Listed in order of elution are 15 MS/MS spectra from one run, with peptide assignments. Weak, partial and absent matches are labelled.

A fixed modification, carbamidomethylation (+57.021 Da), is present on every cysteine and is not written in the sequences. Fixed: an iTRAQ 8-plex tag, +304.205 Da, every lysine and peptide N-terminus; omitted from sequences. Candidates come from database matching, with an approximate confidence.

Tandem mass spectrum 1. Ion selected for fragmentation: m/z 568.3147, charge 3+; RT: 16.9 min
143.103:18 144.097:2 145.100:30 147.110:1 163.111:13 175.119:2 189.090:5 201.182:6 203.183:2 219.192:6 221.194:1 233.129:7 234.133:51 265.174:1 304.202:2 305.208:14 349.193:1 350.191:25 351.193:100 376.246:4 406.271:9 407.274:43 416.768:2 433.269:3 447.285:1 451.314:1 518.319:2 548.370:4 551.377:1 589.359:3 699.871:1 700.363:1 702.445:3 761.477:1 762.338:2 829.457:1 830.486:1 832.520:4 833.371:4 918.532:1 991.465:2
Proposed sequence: GYGSSDKPAGR, probability 60%
Explained peaks:
y5+	832.52
y1+	175.12
y5++	416.77

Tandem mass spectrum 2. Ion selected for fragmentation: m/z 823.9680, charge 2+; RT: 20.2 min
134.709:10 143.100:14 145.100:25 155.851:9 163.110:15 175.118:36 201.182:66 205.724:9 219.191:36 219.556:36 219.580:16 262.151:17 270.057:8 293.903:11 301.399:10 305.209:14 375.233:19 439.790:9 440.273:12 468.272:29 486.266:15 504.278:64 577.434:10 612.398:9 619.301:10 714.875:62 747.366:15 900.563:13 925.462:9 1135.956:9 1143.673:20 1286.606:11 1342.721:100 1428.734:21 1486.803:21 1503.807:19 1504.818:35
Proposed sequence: YKQDEISR, probability 99%
Modified residues: only the fixed ones
Molecular formula: C58[13C]14H119N19[15N]2O22
Matched intensity: 31%
Bond coverage: 7 of 7
Protein: Moesin/ezrin/radixin homolog 1 (C7M84_007868, A0A3R7ST02)
Location: 417-424
Species: Penaeus vannamei
Explained peaks:
y4+	504.28
y1+	175.12
b1+	468.27
b4+	1143.67
y3+	375.23
y2+	262.15
y4-H2O+	486.27
y6+	747.37
whole tag	305.21
b2+	900.56
a1+	440.27
y5+	619.30

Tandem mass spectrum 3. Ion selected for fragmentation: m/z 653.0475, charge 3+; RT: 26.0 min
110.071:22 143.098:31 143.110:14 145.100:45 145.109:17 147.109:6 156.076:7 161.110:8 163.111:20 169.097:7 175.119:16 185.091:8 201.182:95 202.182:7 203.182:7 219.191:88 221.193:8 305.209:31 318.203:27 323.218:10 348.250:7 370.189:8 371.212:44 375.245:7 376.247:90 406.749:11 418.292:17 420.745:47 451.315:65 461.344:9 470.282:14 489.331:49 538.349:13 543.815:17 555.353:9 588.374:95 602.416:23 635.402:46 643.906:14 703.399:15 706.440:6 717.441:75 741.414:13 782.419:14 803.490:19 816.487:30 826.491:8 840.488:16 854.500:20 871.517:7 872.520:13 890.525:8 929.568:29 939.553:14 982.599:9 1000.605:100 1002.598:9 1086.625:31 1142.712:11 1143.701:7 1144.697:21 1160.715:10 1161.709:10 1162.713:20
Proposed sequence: IHGEVVQSPAPSK, probability 99%
Modified residues: only the fixed ones
Molecular formula: C73[13C]14H145N23[15N]2O25
Matched intensity: 27%
Bond coverage: 11 of 12
Protein: Succinate-semialdehyde dehydrogenase (C7M84_004130, A0A423TLB5)
Location: 151-163
Species: Penaeus vannamei
Explained peaks:
y1+	451.32
b5++	420.75
y3+	635.40
b4++	371.21
whole tag	305.21
y3++	318.20
imm(H)	110.07
y5+	803.49
b1+	418.29
b5+	840.49
b6++	470.28
b6+	939.55
b4+	741.41
y2+	538.35
y6-H2O+	872.52
b2+	555.35
y6+	890.53
y4+	706.44

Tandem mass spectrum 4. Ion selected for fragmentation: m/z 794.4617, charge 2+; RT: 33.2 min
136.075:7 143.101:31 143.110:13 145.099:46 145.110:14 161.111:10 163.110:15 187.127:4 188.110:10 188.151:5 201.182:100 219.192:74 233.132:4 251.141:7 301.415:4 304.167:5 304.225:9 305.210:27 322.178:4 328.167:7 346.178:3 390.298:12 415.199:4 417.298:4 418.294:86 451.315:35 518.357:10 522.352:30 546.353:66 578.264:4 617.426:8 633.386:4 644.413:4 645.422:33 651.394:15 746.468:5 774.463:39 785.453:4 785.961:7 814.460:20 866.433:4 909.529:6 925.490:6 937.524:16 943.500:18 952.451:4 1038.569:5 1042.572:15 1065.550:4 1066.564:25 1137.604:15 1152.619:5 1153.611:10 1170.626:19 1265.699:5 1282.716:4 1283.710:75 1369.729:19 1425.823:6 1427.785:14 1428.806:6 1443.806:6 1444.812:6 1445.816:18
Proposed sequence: LQVEYEAK, probability 99%
Modified residues: only the fixed ones
Molecular formula: C58[13C]14H118N16[15N]2O21
Matched intensity: 48%
Bond coverage: 7 of 7
Protein: Lamin Dm0 (C7M84_010973, A0A3R7Q7T6)
Location: 118-125
Species: Penaeus vannamei
Explained peaks:
b1+	418.29
b2+	546.35
b4+	774.46
y1+	451.32
b3+	645.42
y2+	522.35
whole tag	305.21
b6+	1066.56
y4+	814.46
y7+	1170.63
y5+	943.50
b5+	937.52
y6+	1042.57
b7+	1137.60
y3+	651.39
a1+	390.30
a2+	518.36
a3+	617.43
imm(Y)	136.08
y5-H2O+	925.49
a5+	909.53
y7-H2O+	1152.62
a4+	746.47
a6+	1038.57
y3-H2O+	633.39
prec-H2O++	785.45

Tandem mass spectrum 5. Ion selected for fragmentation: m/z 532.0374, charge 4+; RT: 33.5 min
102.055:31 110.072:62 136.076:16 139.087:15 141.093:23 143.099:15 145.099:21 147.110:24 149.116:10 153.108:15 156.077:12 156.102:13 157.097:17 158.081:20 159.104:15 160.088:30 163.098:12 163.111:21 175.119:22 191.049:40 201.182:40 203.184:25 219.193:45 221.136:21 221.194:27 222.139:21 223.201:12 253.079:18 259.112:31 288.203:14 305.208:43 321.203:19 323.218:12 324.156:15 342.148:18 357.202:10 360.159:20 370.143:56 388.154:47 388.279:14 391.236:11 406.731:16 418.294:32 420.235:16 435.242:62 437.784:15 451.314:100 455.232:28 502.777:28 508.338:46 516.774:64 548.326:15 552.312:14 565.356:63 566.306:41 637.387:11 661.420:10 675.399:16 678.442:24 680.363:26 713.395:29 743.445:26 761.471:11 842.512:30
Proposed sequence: DAIAHGYVIDEEGK, probability 99%
Modified residues: only the fixed ones
Molecular formula: C80[13C]14H149N23[15N]2O30
Matched intensity: 30%
Bond coverage: 10 of 13
Protein: Hemocyanin (C7M84_018725, A0A3R7P7W3)
Location: 312-325
Species: Penaeus vannamei
Explained peaks:
y1+	451.31
b7++	516.77
imm(H)	110.07
b6++	435.24
y2+	508.34
b8++	566.31
imm(E)	102.06
b10++	680.36
b1+	420.24
b5++	406.73
imm(Y)	136.08
b4+	675.40
y3+	637.39

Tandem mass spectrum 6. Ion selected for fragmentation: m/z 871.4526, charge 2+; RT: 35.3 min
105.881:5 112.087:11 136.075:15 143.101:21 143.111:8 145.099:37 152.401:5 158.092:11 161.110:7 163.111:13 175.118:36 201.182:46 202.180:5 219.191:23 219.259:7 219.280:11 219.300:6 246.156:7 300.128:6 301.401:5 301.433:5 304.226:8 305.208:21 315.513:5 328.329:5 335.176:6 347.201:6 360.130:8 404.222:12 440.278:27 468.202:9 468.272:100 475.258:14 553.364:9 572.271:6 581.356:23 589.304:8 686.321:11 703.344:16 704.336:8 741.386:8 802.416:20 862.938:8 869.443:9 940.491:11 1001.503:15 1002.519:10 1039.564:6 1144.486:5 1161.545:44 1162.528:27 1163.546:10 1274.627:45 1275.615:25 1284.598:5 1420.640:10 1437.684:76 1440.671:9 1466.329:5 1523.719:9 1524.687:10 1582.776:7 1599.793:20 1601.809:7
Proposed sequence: YICQAVNNAGTAR, probability 99%
Modified residues: only the fixed ones
Molecular formula: C66[13C]7H120N23[15N]O23S
Matched intensity: 51%
Bond coverage: 12 of 12
Protein: Putative basement membrane-specific heparan sulfate proteoglycan core protein isoform X11 (C7M84_005268, A0A3R7SUV3)
Location: 1349-1361
Species: Penaeus vannamei
Explained peaks:
b1+	468.27
y12+	1274.63
y11+	1161.55
y1+	175.12
a1+	440.28
b2+	581.36
whole tag	305.21
y8+	802.42
y7+	703.34
imm(Y)	136.08
y10+	1001.50
y5+	475.26
y4+	404.22
imm(R-NH3)	112.09
b5+	940.49
y1-NH3+	158.09
y7-NH3+	686.32
a2+	553.36
b4+	869.44
b3+	741.39
prec-NH3++	862.94
y6+	589.30
int(CQA)	360.13
y2+	246.16
int(NNA)	300.13
y3+	347.20
y6-NH3+	572.27
b6+	1039.56

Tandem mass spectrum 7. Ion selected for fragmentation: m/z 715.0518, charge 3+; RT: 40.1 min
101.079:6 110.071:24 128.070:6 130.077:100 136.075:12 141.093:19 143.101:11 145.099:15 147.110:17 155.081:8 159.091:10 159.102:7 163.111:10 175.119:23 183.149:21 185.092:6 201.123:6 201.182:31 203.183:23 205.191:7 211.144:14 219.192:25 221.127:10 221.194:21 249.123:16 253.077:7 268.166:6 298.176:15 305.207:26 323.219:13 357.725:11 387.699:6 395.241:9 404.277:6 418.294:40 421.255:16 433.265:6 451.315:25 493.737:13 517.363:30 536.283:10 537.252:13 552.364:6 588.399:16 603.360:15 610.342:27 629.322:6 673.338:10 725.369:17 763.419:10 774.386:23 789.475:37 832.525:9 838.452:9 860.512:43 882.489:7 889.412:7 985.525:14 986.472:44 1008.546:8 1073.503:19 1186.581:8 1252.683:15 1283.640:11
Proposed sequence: LVASGGAPLSPDTHDFVR, probability 99%
Modified residues: only the fixed ones
Molecular formula: C88[13C]7H151N26[15N]O29
Matched intensity: 38%
Bond coverage: 14 of 17
Protein: long-chain-fatty-acid--CoA ligase (C7M84_021341, A0A3R7PWQ1)
Location: 386-403
Species: Penaeus vannamei
Explained peaks:
y8+	986.47
b7+	860.51
b1+	418.29
b6+	789.48
b2+	517.36
imm(H)	110.07
y1+	175.12
y6+	774.39
y9+	1073.50
b3+	588.40
y3+	421.26
int(PLS)	298.18
y8++	493.74
y9++	537.25
y11+	1283.64
y5+	673.34
y4+	536.28
y10+	1186.58
y7+	889.41
y6++	387.70

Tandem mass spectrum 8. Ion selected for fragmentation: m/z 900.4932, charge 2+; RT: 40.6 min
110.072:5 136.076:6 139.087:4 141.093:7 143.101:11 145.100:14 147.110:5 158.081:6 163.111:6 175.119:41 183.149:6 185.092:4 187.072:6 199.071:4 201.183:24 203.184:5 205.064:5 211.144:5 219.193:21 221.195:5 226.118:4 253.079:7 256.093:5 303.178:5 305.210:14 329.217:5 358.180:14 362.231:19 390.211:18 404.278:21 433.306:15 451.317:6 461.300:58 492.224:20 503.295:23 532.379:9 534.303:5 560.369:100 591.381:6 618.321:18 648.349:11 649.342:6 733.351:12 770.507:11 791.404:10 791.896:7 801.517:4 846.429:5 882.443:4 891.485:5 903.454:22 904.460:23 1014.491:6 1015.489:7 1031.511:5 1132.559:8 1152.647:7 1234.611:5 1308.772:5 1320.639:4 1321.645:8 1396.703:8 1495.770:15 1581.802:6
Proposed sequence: VEDIKDAMDR, probability 90%
Modified residues: only the fixed ones
Molecular formula: C62[13C]14H130N20[15N]2O25S
Matched intensity: 17%
Bond coverage: 4 of 9
Protein: Transmembrane emp24 domain-containing protein 1 (C7M84_024932, A0A3R7PT67)
Location: 123-132
Species: Penaeus vannamei
Explained peaks:
y1+	175.12
b1+	404.28
y4+	492.22
whole tag	305.21
b3+	648.35
y9+	1396.70
y7+	1152.65
b6+	1308.77
prec-H2O++	891.49
Likely interfering peptide: GVVPLM(ox)GSEGESTTQGLDDLSQR, 3+, precursor 899.45. Ions: y2+ 303.18, y3+ 390.21, b2+ 461.30, y4+ 503.30, b3+ 560.37, y5+ 618.32, y6+ 733.35, b5+ 770.51, y7+ 846.43, y8+ 903.45, y9+ 1031.51, y10+ 1132.56, y12+ 1320.64

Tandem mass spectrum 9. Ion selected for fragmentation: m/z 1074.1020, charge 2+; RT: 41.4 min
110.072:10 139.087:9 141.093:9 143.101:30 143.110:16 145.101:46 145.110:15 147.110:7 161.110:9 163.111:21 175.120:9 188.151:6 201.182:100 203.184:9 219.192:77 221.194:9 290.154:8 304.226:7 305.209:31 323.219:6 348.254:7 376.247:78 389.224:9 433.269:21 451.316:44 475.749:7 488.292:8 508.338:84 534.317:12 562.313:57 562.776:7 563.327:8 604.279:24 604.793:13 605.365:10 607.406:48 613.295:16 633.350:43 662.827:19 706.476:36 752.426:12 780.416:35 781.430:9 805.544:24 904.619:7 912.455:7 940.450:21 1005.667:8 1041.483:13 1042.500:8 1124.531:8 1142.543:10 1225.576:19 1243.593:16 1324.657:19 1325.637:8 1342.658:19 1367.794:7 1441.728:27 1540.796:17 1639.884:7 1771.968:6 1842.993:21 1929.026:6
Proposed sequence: AGEAFCTTTVVVVGK, probability 99%
Modified residues: only the fixed ones
Molecular formula: C81[13C]14H159N23[15N]2O28S
Matched intensity: 53%
Bond coverage: 13 of 14
Explained peaks:
y2+	508.34
b1+	376.25
b3+	562.31
y3+	607.41
y1+	451.32
b4+	633.35
y4+	706.48
b5+	780.42
b11+	1441.73
y5+	805.54
b2+	433.27
b6+	940.45
b10-H2O+	1324.66
b9-H2O+	1225.58
b10+	1342.66
b12+	1540.80
b9+	1243.59
a3+	534.32
a5+	752.43
b8+	1142.54
b8-H2O+	1124.53
y7+	1005.67
b13+	1639.88
y10+	1367.79
y6+	904.62
a1+	348.25
a6+	912.46
y14+	1771.97

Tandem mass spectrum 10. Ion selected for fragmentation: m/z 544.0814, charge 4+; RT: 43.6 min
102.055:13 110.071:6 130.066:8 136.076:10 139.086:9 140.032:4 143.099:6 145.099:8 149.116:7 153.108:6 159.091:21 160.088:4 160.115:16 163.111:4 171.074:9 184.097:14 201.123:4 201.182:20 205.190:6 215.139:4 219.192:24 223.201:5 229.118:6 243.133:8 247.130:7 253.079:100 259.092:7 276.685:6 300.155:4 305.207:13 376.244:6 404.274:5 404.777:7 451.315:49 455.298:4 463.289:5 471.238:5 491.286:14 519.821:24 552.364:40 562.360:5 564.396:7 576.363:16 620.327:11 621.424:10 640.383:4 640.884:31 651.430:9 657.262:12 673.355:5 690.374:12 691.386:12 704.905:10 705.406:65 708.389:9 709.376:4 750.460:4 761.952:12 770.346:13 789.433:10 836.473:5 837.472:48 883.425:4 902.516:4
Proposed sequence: AKTELEELVTK, probability 99%
Modified residues: only the fixed ones
Molecular formula: C76[13C]21H169N22[15N]3O29
Matched intensity: 34%
Bond coverage: 10 of 10
Explained peaks:
b7++	705.41
y1+	451.32
y2+	552.36
b6++	640.88
b4++	519.82
b5++	576.36
imm(E)	102.06
b8++	761.95
y3+	651.43
b2++	404.78
y2++	276.69
b1+	376.24
b3++	455.30

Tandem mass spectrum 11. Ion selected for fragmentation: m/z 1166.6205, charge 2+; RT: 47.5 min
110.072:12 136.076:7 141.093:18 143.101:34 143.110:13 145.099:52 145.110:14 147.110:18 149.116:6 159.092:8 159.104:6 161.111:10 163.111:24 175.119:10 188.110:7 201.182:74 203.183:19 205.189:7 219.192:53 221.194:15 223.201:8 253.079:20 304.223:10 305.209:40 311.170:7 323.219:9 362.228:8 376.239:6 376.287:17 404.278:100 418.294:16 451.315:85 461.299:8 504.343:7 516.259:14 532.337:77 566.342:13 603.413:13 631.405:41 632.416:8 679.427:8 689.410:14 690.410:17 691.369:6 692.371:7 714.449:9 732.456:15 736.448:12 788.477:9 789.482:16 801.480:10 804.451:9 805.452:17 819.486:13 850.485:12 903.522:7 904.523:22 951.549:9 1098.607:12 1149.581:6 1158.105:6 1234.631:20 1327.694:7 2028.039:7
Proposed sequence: VQVTSWNDFTGNLDK, probability 98%
Modified residues: only the fixed ones
Molecular formula: C90[13C]14H162N26[15N]2O32
Matched intensity: 44%
Bond coverage: 11 of 14
Protein: Putative glutamyl-tRNA synthetase, cytoplasmic (C7M84_020511, A0A3R7P5C3)
Location: 1506-1520
Species: Penaeus vannamei
Explained peaks:
b1+	404.28
y1+	451.32
b2+	532.34
b3+	631.41
whole tag	305.21
b8+	1234.63
a1+	376.29
b4+	732.46
a3+	603.41
y2+	566.34
b5+	819.49
y5+	850.49
y7+	1098.61
b5-H2O+	801.48
b4-H2O+	714.45
y6+	951.55
imm(W)	159.09
y3+	679.43
a2+	504.34
prec-NH3++	1158.11

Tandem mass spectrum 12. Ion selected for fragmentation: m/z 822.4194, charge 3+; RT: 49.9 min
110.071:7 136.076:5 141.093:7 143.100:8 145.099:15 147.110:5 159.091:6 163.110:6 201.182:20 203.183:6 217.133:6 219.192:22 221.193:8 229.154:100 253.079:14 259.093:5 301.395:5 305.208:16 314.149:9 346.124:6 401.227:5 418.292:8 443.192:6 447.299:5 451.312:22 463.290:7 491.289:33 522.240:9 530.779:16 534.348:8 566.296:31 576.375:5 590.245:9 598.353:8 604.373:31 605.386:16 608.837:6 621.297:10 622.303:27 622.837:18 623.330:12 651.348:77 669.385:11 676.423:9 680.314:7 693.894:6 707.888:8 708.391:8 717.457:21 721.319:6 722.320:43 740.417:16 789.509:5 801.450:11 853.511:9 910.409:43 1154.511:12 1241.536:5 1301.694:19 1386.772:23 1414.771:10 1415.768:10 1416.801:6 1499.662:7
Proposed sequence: MEDTEPFSEELLAAM(ox)K, probability 90%
Modified residues: oxidation on M15
Molecular formula: C93[13C]14H173N23[15N]2O36S2
Matched intensity: 21%
Bond coverage: 10 of 15
Explained peaks:
b5+	910.41
y1+	451.31
y4+	740.42
y3-CH4SO+	605.39
whole tag	305.21
b7+	1154.51
y3+	669.39
y4-CH4SO+	676.42
y5+	853.51
y2-CH4SO+	534.35
y2+	598.35
b10+	1499.66
b3+	680.31
b8+	1241.54
y5-CH4SO+	789.51

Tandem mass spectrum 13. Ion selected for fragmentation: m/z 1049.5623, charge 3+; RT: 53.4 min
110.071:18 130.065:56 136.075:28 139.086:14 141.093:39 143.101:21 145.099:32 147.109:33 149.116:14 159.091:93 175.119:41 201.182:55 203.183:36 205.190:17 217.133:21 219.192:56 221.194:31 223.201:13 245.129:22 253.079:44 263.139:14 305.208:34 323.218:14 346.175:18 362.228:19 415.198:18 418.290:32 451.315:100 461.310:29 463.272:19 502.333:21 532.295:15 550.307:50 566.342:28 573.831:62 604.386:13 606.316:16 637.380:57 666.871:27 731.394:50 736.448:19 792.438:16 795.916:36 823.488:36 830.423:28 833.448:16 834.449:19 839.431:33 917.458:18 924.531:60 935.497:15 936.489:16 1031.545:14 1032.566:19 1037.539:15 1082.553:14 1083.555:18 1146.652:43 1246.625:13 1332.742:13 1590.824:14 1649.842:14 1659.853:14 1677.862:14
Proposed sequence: RPVVNFEWEESPFTSITSVADK, probability 99%
Modified residues: only the fixed ones
Molecular formula: C129[13C]14H220N34[15N]2O43
Matched intensity: 46%
Bond coverage: 12 of 21
Protein: WD repeat-containing protein 74 (C7M84_001472, A0A423TTL7)
Location: 155-176
Species: Penaeus vannamei
Explained peaks:
y1+	451.32
imm(W)	159.09
b7++	573.83
y6+	924.53
y3+	637.38
b9++	731.39
b7+	1146.65
b10++	795.92
y5+	823.49
b11++	839.43
b1+	461.31
y2+	566.34
b11-H2O++	830.42
b8++	666.87
int(PF)	245.13
int(PF-CO)	217.13
y4+	736.45
y13-H2O++	834.45
int(PFT)	346.18
b11-H2O+	1659.85
b11+	1677.86
b10+	1590.82
b19-H2O++	1246.63
b8+	1332.74

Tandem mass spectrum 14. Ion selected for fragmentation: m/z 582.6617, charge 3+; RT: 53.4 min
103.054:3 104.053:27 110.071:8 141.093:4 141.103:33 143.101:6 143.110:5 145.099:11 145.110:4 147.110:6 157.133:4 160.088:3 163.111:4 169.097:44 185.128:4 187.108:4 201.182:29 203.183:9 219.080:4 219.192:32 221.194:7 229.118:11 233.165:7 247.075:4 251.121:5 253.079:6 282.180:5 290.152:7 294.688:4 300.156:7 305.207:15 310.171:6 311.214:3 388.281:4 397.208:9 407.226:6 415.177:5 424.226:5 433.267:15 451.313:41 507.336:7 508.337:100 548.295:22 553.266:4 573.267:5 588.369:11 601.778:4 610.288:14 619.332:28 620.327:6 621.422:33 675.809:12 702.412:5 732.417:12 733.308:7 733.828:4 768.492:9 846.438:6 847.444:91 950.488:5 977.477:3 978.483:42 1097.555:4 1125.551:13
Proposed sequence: QDALDMFLGK, probability 99%
Modified residues: only the fixed ones
Molecular formula: C64[13C]14H128N18[15N]2O22S
Matched intensity: 56%
Bond coverage: 9 of 9
Protein: Phosphatidylinositol-3-phosphatase SAC1 (C7M84_019424, A0A423SER4)
Location: 493-502
Species: Penaeus vannamei
Explained peaks:
y2+	508.34
b5+	847.44
b6+	978.48
y1+	451.31
y3+	621.42
b3+	619.33
imm(M)	104.05
b2+	548.30
b1+	433.27
b7+	1125.55
b4+	732.42
int(LD)	229.12
y4+	768.49
int(DAL)	300.16
a6+	950.49
int(DALD)	415.18
a7+	1097.56
int(DM-CO)	219.08
int(AL-CO)	157.13
int(DM)	247.08
int(AL)	185.13
y3++	311.21

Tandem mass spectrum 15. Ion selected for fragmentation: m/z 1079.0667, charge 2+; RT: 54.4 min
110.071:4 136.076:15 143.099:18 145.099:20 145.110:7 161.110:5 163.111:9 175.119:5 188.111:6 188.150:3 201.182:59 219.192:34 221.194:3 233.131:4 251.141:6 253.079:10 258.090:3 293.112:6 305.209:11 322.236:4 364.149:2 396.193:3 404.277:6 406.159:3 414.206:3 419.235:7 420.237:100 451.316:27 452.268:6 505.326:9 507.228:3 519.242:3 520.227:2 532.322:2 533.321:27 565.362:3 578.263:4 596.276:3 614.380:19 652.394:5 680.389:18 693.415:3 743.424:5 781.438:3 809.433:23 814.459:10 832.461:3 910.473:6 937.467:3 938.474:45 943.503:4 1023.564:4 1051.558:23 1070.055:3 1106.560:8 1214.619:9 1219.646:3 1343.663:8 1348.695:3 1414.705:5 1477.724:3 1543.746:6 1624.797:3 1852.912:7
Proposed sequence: DIFEEIYEAEYK, probability 99%
Modified residues: only the fixed ones
Molecular formula: C86[13C]14H149N19[15N]2O31
Matched intensity: 62%
Bond coverage: 11 of 11
Protein: Isocitrate dehydrogenase [NADP] (C7M84_023456, A0A3R7SZS6)
Location: 259-270
Species: Penaeus vannamei
Explained peaks:
b1+	420.24
b5+	938.47
b2+	533.32
y1+	451.32
b6+	1051.56
b4+	809.43
y2+	614.38
b3+	680.39
imm(Y)	136.08
whole tag	305.21
y4+	814.46
b7+	1214.62
a2+	505.33
y6+	1106.56
b8+	1343.66
b10+	1543.75
a5+	910.47
int(YE)	293.11
a3+	652.39
y3+	743.42
b9+	1414.71
y5+	943.50
a6+	1023.56
y7+	1219.65
a4+	781.44
y9+	1477.72
int(FEE)	406.16
y10+	1624.80
y8+	1348.70
int(IFEE)	519.24
prec-H2O++	1070.06
int(YEA)	364.15

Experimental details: Taxonomy: Penaeus vannamei. Sample conditions: material: hepatopancreas; treatment: white spot syndrome virus infection; time: 12 h post infection. Proteolysis was carried out with trypsin. Which instrument? Q Exactive HF.